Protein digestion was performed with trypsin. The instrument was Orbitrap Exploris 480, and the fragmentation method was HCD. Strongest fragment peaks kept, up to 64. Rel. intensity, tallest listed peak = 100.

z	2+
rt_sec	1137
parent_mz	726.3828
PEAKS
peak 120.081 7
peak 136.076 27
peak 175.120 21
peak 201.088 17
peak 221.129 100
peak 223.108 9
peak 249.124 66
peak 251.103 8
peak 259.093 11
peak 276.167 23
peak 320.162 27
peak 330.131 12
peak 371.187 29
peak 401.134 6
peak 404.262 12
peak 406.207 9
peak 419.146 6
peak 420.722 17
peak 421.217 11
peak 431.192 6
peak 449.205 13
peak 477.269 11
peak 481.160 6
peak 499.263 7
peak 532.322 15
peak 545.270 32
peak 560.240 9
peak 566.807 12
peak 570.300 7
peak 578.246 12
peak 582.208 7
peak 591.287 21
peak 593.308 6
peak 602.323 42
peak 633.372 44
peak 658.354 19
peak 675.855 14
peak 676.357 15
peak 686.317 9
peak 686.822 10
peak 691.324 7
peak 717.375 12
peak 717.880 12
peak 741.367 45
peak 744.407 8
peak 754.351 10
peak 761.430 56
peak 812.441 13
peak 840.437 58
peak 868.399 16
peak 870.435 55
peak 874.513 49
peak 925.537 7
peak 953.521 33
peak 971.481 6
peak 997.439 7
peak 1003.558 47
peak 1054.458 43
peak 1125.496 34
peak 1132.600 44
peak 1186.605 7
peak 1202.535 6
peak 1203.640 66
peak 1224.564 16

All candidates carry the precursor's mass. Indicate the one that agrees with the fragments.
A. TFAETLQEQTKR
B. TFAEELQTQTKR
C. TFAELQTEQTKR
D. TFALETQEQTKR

The peptide is TFAEELQTQTKR (B).

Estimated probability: 99%
Peak assignments:
  221.129 a2
  1203.640 y10
  249.124 b2
  761.430 y6
  874.513 y7
  1003.558 y8
  1132.600 y9
  633.372 y5
  602.323 y10^2
  320.162 b3
  175.120 y1
  201.088 AE internal
  676.357 y11^2 iso1
  532.322 y4
  675.855 y11^2
  449.205 b4
  566.807 y9^2
  717.880 p-18^2 iso1
  578.246 b5
  404.262 y3
  717.375 p-18^2
  330.131 AEE internal
  259.093 EE internal
  560.240 b5-18
  744.407 y6-17
  120.081 imm(F)
  1186.605 y10-17
  431.192 b4-18
Likely also present: RAEAAANGVIVAGENYGQGSSR [z=3] - y4 406.207, b5 499.263, b6 570.300, y6 591.287, b8 741.367, y7 754.351, b9 840.437, y8 868.399, b10 953.521, y9 997.439, y10 1054.458, y11 1125.496, y12 1224.564